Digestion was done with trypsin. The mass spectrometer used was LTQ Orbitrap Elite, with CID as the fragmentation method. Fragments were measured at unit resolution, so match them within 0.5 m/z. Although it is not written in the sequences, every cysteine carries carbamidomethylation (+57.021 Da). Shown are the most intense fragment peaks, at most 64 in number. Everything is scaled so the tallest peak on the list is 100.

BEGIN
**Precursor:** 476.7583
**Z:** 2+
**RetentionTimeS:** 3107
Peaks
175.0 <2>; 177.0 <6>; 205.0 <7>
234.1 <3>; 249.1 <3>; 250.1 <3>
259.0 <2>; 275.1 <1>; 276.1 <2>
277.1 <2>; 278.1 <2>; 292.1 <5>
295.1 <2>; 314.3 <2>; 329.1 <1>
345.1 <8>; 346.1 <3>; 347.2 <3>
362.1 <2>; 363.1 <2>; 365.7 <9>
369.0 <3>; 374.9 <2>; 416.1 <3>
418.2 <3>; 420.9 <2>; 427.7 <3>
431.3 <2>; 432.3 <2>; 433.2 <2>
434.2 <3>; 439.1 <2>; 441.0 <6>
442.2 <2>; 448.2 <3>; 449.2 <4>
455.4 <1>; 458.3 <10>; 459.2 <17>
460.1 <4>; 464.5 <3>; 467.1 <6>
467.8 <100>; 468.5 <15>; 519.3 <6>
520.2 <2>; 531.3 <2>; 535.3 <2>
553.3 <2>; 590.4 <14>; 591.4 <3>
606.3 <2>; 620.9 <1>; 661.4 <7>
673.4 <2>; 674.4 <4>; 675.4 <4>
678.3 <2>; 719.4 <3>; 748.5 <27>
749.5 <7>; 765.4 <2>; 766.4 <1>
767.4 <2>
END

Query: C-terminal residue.
Lysine, i.e. K.

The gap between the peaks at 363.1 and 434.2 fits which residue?
The interval measures 71.1 and matches alanine (A), residue mass 71.0.

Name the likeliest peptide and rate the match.
GFSAATALSK (confidence 0.99)

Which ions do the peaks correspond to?
m/z 177.0: a2
m/z 205.0: b2
m/z 234.1: y2
m/z 292.1: b3
m/z 345.1: b4-H2O
m/z 347.2: y3
m/z 363.1: b4
m/z 365.7: y8-H2O(2+)
m/z 416.1: b5-H2O
m/z 418.2: y4
m/z 434.2: b5
m/z 467.8: parent-H2O(2+)
m/z 468.5: parent-NH3(2+)
m/z 519.3: y5
m/z 520.2: y5+i
m/z 535.3: b6
m/z 590.4: y6
m/z 591.4: y6+i
m/z 661.4: y7
m/z 719.4: b8
m/z 748.5: y8
m/z 749.5: y8+i

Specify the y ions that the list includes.
y2, y3, y4, y5, y6, y7 and y8.

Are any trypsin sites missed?
No, none.

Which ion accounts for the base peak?
Peak at m/z 467.8, assigned parent-H2O(2+): the whole peptide after loss of water.